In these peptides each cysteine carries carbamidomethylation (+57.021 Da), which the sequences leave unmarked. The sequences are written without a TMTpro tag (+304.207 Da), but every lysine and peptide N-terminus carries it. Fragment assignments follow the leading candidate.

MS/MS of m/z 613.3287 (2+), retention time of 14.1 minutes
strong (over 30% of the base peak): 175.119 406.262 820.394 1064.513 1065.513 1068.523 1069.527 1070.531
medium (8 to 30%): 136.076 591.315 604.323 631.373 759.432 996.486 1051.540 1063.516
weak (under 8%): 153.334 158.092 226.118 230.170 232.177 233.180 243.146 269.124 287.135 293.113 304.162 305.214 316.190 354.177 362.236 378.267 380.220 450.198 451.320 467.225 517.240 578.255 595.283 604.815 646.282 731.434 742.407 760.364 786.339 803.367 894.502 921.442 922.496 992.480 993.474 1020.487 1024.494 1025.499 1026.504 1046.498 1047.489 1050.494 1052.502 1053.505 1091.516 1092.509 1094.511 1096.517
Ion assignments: y1 +R 175.119; y2 +E 304.162; y3 +Y 467.225; y4 +Q 595.283; y6 +PQ 820.394; b1 +T 406.262; b3 +PQ 631.373; b4 +Q 759.432; b5 +Y 922.496; b6 +E 1051.540; y1-NH3 158.092; y2-NH3 287.135; y3-NH3 450.198; y4-NH3 578.255; y6-NH3 803.367; b4-NH3 742.407; a1 378.267; a4 731.434; a5 894.502; p-H2O²⁺ 604.323; p-NH3²⁺ 604.815; internal PQQ 354.177; internal PQQY 517.240; internal PQQYE 646.282; immonium Y 136.076; intact tag 305.214
Putative peptide: TPQQYER, 99%
Formula: C47[13C]7H85N13[15N]2O17 | Calculated monoisotopic mass: 1224.6423 Da | Mass error: +0.4 ppm | Share of listed intensity explained: 32% | Cleavages seen: 5 of 6 | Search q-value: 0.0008 | Organism: Mus musculus | Observed mass: 1224.643 Da | Residues whose order the peaks leave open: P2-Q3

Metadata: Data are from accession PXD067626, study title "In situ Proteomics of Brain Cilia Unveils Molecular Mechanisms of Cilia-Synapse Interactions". This sample is of Mus musculus origin. Conditions of this sample: extract: streptavidin-enriched biotinylated proteins; fraction: fraction 2. Digestion enzyme: trypsin. Fragmentation type: HCD.